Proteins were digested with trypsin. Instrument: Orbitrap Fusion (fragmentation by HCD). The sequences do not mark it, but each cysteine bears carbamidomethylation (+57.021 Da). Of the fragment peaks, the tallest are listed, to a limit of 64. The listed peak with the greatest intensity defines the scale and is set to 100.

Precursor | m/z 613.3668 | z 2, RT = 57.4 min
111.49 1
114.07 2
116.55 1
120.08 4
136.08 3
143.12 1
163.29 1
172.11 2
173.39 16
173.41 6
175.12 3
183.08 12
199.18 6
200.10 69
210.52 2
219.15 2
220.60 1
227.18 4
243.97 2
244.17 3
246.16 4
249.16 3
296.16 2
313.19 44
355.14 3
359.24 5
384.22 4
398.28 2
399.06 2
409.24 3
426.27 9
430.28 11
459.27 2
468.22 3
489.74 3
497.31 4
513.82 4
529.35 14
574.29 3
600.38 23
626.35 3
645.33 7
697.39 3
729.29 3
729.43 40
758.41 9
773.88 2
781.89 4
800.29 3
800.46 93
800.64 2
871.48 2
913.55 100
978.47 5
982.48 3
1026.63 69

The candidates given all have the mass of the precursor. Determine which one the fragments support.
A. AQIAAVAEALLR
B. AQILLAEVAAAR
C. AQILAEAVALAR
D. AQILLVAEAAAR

Answer: C
Totals of matched b and y ions: 7 for A, 9 for B, 17 for C and 9 for D.

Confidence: near certain, 99%
Assignments: 175.12 y1+, 246.16 y2+, 359.24 y3+, 430.28 y4+, 529.35 y5+, 600.38 y6+, 729.43 y7+, 800.46 y8+, 913.55 y9+, 1026.63 y10+, 513.82 y10++, 200.10 b2+, 313.19 b3+, 426.27 b4+, 497.31 b5+, 626.35 b6+, 697.39 b7+, 183.08 b2-NH3+, 296.16 b3-NH3+, 409.24 b4-NH3+, 172.11 a2+, 398.28 a4+, 199.18 int IL-CO, 227.18 int IL